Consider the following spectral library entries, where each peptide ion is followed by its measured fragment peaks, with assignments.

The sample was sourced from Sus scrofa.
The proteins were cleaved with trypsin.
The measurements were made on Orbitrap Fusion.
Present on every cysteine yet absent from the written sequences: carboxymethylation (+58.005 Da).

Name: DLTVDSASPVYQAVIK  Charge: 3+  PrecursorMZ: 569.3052
141.102	20
147.113	85 y1
157.098	19 SP-CO internal
159.077	18 SA internal
169.133	183 PV-CO internal
173.128	241
173.459	56
173.493	703
173.507	52
175.119	20
181.097	17
183.113	43
185.092	20 SP internal
197.128	91 PV internal
201.123	999 a2
203.066	34 DS internal
215.103	27 VD internal
215.139	19 LT internal
229.118	187 b2
229.155	28
256.093	82 DSA-H2O internal
260.197	93 y2
263.070	28
266.150	23 SPV-H2O internal
274.102	17 DSA internal
284.126	18 VDS-H2O internal
284.161	51 SPV internal
292.130	53 YQ internal
298.142	19 TVD-H2O internal
299.171	21 QAV internal
302.135	28 VDS internal
312.156	161 b3-H2O
316.151	77 TVD internal
330.166	127 b3
343.125	44
355.161	29
359.265	43 y3
360.194	26 PVY internal
361.136	60 DSAS internal
361.213	32 y6++
363.167	80 YQA internal
385.172	20
403.182	33 TVDS internal
411.224	105 b4-H2O
411.704	30
429.236	28 b4
430.303	127 y4
434.241	20
438.195	36
456.210	52
459.277	543 y8++
459.847	18
462.236	95 VYQA internal
470.227	19
474.222	28
485.507	27
488.253	31 PVYQ internal
489.503	20
493.786	17 y9-H2O++
495.511	26
502.793	62 y9++
505.513	23
511.848	20
525.174	37
526.243	36
535.182	64
541.337	46 y5-NH3
543.242	54
544.259	34 b5
558.362	130 y5
559.287	71 PVYQA internal
561.256	35
575.316	31
613.283	54 b6-H2O
630.339	39 y12-H2O++
631.302	41
640.290	21
656.324	24
657.327	29
658.355	112 PVYQAV internal
666.310	66
684.322	76 b7-H2O
702.331	28 b7
721.424	848 y6
740.344	22
745.395	27
753.342	110
763.446	28
771.352	148 b8-H2O
789.361	57 b8
820.492	289 y7
876.521	26
917.544	692 y8
967.480	20 b10-H2O
1004.575	232 y9
1075.611	55 y10
1162.645	47 y11
1163.646	47 y11 isotope
1259.654	31 y12-H2O
1277.668	164 y12
Probability correct: 0.99